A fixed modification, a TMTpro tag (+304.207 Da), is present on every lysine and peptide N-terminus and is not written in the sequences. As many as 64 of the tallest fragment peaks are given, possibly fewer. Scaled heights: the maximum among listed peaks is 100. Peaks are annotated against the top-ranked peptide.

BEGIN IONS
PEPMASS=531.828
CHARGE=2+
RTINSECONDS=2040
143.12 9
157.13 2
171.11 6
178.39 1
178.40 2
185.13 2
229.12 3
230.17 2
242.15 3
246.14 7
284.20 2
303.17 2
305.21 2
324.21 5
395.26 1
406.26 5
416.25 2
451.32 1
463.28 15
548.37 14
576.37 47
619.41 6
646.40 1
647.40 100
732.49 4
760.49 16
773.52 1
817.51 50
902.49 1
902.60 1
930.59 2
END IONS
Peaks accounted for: 647.40 [b4], 817.51 [b6], 576.37 [b3], 760.49 [b5], 463.28 [b2], 548.37 [a3], 143.12 [internal GI-CO], 246.14 [y2], 171.11 [internal GI], 619.41 [a4], 406.26 [b1], 732.49 [a5], 229.12 [y2-NH3], 242.15 [internal GIA], 303.17 [y3], 305.21 [tag ion], 157.13 [internal IA-CO], 185.13 [internal IA], 416.25 [y4], 930.59 [b7], 284.20 [internal IGL], 902.60 [a7]
Interpretation: TGIAIGLN
Match confidence: 99%
Calculated monoisotopic mass: 1061.6405 Da
Share of listed intensity explained: 95%
Bond coverage: 7 of 7
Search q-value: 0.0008
Termini: one end was not made by the enzyme
Order not shown by the fragments: none

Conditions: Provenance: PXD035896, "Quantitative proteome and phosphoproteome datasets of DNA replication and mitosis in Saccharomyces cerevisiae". organism=Saccharomyces cerevisiae. Experimental condition: strain: W303; material: cells; genotype: wild type; medium: YEPD (yeast extract, peptone, glucose); method: TMT isobaric labelling. Digested with trypsin. MS/MS fragmentation: HCD.